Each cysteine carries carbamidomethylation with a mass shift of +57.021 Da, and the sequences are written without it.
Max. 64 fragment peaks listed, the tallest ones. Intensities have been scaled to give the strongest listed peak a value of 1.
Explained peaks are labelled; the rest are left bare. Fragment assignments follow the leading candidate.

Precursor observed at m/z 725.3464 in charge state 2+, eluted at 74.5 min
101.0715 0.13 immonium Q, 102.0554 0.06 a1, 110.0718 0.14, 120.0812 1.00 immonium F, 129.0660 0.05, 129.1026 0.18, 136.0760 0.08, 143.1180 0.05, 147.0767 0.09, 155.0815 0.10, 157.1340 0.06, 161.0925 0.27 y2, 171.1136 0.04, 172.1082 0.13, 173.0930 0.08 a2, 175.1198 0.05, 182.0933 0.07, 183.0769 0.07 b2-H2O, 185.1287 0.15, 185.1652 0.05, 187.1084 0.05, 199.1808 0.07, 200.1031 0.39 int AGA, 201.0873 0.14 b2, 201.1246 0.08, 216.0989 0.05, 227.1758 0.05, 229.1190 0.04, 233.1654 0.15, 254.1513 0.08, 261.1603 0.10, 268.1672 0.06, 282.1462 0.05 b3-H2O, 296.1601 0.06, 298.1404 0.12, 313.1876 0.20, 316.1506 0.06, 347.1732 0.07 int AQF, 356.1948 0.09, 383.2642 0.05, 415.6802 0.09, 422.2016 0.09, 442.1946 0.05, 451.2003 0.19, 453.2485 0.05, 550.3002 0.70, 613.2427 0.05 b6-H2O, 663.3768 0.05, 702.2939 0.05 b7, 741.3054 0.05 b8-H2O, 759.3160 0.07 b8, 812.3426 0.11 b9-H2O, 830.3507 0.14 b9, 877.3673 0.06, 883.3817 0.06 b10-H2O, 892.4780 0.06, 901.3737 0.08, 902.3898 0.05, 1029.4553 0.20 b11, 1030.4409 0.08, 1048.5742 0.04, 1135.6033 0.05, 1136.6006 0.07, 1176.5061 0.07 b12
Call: EAVDDTAGAAQFIAA, confident
Modifications: none; Theoretical neutral mass: 1448.6783 Da; Share of listed intensity explained: 42%; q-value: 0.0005; Cleavage: one end was not made by the enzyme; Order not shown by the fragments: E1-A2, V3-A7, A10-Q11

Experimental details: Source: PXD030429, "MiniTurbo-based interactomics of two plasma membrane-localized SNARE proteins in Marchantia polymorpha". The origin of the sample is Marchantia polymorpha. The proteins were cleaved with trypsin. The peptide ions were fragmented by HCD; the mass spectrometer was Q Exactive.